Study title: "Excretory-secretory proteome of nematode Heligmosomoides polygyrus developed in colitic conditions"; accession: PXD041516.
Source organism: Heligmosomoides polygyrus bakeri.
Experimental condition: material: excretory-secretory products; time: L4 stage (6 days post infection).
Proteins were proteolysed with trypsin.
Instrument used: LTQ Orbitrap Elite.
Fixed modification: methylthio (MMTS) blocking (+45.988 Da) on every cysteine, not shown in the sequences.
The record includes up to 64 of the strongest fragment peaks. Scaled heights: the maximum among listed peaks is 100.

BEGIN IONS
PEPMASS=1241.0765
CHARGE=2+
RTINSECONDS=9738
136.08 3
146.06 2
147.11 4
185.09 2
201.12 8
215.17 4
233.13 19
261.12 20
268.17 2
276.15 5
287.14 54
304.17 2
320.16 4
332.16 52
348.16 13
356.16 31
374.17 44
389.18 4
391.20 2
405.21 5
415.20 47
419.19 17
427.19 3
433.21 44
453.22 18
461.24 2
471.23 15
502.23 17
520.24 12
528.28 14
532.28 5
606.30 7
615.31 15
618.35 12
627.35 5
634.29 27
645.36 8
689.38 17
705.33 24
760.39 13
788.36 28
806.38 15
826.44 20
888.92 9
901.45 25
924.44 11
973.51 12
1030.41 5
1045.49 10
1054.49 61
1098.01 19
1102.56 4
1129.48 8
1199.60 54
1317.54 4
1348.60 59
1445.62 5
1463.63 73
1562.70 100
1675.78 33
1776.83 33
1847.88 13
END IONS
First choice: [Acetyl]-MISPYATIVDCPEFHAALSAEK (almost certain)
PTMs: acetylation on the N-terminus; Elemental formula: C110H169N25O34S3; Monoisotopic mass: 2480.1426 Da; Error: -1.7 ppm; Explained intensity: 86%; Bond coverage: 17 of 21; Source protein: Annexin (HPBE_LOCUS2782, A0A183F9D9); Organism: Heligmosomoides polygyrus; Precursor neutral mass: 2480.138 Da
Fragment assignments:
147.11  y1
276.15  y2
618.35  y6
689.38  y7
826.44  y8
973.51  y9
1102.56  y10
1199.60  y11
1348.60  y12
1463.63  y13
1562.70  y14
1675.78  y15
1776.83  y16
888.92  y16++
1847.88  y17
924.44  y17++
1054.49  y19++
1098.01  y20++
287.14  b2
374.17  b3
471.23  b4
634.29  b5
705.33  b6
806.38  b7
1445.62  y13-H2O
1045.49  y19-H2O++
356.16  b3-H2O
453.22  b4-H2O
788.36  b7-H2O
901.45  b8-H2O
146.06  a1
606.30  a5
185.09  internal SP
201.12  internal IS
233.13  internal PY-CO
261.12  internal PY
332.16  internal PYA
348.16  internal SPY
419.19  internal SPYA
433.21  internal PYAT
461.24  internal ISPY
645.36  internal PYATIV
136.08  imm Y